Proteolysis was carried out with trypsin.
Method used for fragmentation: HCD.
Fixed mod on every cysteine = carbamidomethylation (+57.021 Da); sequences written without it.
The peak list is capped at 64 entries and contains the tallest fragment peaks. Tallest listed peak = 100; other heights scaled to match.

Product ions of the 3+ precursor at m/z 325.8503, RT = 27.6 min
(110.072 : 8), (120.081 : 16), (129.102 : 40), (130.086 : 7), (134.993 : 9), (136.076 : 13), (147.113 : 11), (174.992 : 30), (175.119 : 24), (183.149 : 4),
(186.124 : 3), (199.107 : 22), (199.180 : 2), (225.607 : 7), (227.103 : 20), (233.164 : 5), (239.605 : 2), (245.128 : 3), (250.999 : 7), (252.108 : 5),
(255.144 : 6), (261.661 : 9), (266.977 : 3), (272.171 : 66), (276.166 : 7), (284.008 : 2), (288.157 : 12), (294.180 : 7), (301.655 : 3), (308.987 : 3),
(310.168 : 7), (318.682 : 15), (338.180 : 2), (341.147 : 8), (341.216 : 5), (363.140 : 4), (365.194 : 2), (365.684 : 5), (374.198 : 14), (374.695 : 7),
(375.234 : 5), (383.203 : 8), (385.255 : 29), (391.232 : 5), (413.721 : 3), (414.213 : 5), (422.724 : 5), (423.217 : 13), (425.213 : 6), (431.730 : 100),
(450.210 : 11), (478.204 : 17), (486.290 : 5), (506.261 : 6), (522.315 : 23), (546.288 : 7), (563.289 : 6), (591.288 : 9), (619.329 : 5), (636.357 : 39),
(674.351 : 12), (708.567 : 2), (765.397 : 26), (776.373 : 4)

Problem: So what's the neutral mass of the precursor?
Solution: The neutral mass is 974.529 Da, from (m/z − 1.00728) × 3.

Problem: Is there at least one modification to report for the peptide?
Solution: Nope.

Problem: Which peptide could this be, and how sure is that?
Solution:
- LPENHLPR | confident

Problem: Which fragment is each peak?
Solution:
| m/z | ion |
|---|---|
| 110.072 | imm. H |
| 175.119 | y1 |
| 183.149 | a2 |
| 199.107 | int PE-CO |
| 227.103 | int PE |
| 252.108 | int NH |
| 255.144 | y2-NH3 |
| 261.661 | y4++ |
| 272.171 | y2 |
| 288.157 | y7+++ |
| 310.168 | y5-NH3++ |
| 318.682 | y5++ |
| 341.147 | int PEN |
| 365.194 | int NHL |
| 374.198 | y6-H2O++ |
| 383.203 | y6++ |
| 385.255 | y3 |
| 422.724 | y7-H2O++ |
| 423.217 | y7-NH3++ |
| 431.730 | y7++ |
| 478.204 | int PENH |
| 522.315 | y4 |
| 563.289 | a5 |
| 591.288 | b5 |
| 619.329 | y5-NH3 |
| 636.357 | y5 |
| 765.397 | y6 |